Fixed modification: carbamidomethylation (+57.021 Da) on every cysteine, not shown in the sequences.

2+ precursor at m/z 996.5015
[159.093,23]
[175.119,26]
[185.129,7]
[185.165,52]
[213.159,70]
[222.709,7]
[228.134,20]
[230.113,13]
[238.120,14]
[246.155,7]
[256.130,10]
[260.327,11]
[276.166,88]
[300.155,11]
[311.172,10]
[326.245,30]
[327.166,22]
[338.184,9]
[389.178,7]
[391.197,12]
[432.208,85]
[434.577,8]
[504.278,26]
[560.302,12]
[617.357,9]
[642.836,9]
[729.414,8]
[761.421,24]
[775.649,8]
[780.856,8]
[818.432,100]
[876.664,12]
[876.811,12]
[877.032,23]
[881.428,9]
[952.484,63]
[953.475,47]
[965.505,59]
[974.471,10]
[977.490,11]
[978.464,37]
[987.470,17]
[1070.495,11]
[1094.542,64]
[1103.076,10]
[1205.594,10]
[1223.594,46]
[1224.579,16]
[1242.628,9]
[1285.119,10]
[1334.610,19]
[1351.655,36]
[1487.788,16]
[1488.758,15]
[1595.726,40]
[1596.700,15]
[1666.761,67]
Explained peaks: 175.119 y1, 185.129 int LA, 185.165 a2, 213.159 b2, 276.166 y2, 300.155 int LAD, 326.245 b3, 391.197 y3, 504.278 y4, 617.357 y5, 761.421 y7, 818.432 y8, 881.428 b8-NH3, 965.505 y9, 1094.542 y10, 1205.594 y11-H2O, 1223.594 y11, 1224.579 y11 isotope, 1334.610 y12-NH3, 1351.655 y12, 1595.726 y14, 1666.761 y15
Match: VILADEQEEFGGSLLDTR (prob. 99%)
Chemical formula: C86H138N22O32 | Explained intensity: 57% | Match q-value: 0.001 | Measured neutral mass: 1990.988 Da | Order not fixed by the main ion series: V1-I2, D5-E6, G12-S13

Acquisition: Biological source: Pseudomonas aeruginosa BWHPSA046. Sample conditions: strain: PAO1; material: total cell lysate; extract: streptavidin enrichment of desthiobiotin-clicked proteins. Protease for the digest: trypsin. MS/MS acquired on Q Exactive Plus. Fragments with a clear isotope pattern were recalculated as singly charged ions.